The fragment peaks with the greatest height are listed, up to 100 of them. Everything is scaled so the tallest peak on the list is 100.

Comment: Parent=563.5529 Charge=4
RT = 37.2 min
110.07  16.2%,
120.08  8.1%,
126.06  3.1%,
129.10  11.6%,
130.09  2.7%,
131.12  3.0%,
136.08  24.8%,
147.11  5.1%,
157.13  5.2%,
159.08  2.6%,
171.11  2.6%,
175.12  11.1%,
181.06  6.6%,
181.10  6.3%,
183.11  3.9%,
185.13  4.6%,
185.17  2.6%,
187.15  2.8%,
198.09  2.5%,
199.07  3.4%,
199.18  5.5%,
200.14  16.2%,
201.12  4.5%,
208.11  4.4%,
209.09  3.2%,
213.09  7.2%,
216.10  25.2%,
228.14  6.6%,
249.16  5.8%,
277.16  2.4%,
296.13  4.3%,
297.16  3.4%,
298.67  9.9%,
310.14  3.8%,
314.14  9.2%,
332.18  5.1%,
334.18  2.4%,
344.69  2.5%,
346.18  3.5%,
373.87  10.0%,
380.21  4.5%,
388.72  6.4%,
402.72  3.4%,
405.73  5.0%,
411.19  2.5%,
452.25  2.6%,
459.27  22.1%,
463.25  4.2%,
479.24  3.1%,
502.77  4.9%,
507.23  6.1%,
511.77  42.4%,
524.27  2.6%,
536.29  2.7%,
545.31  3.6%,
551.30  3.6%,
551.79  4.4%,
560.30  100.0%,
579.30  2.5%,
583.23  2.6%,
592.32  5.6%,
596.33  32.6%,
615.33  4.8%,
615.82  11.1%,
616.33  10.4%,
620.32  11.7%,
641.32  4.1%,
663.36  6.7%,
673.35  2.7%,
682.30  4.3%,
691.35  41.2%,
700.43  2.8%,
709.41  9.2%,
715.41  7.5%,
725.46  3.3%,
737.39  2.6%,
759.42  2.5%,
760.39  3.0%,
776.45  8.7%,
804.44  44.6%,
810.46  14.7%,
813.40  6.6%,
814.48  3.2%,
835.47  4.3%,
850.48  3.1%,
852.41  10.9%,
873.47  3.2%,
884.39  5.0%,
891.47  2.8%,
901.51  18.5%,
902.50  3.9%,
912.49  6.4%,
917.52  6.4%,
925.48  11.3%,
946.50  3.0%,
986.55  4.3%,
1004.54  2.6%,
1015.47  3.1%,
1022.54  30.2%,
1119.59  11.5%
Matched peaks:
y(1)	175.12
y(4)	459.27
y(5)	596.33
y(5)^2	298.67
y(6)	709.41
y(7)	810.46
y(7)^2	405.73
y(8)	925.48
y(8)^2	463.25
y(9)	1022.54
y(9)^2	511.77
y(10)	1119.59
y(10)^2	560.30
y(10)^3	373.87
b(6)	507.23
b(7)	620.32
b(8)	691.35
b(8)^2	346.18
b(9)	804.44
b(9)^2	402.72
b(10)	917.52
y(5)-17	579.30
y(10)-18^2	551.30
y(11)-17^2	615.82
b(8)-18	673.35
b(11)-18	986.55
a(6)	479.24
a(7)	592.32
a(8)	663.36
a(9)	776.45
internal LA-28	157.13
internal LS-18	183.11
internal LA	185.13
internal SQ-18	198.09
internal NL-28	200.14
internal LS	201.12
internal PD	213.09
internal SQ	216.10
internal NL	228.14
internal PDT-18	296.13
internal PPD	310.14
internal PDT	314.14
internal PPDTI	524.27
Imm-H	110.07
y(10)-18^2 isotope	551.79
Assignment: GGGPTHLAILSQPPDTIHGNLR, 99%
PTMs: none; Elemental formula: C98H159N31O30; Calculated mass: 2250.1869 Da; Precursor error: -2.0 ppm; Backbone bonds with an ion: 13 of 21; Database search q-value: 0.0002; Precursor neutral mass: 2250.182 Da; Order not shown by the fragments: G1-H6, S11-Q12, G19-L21

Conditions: Digestion was done with trypsin. Fragmentation | HCD.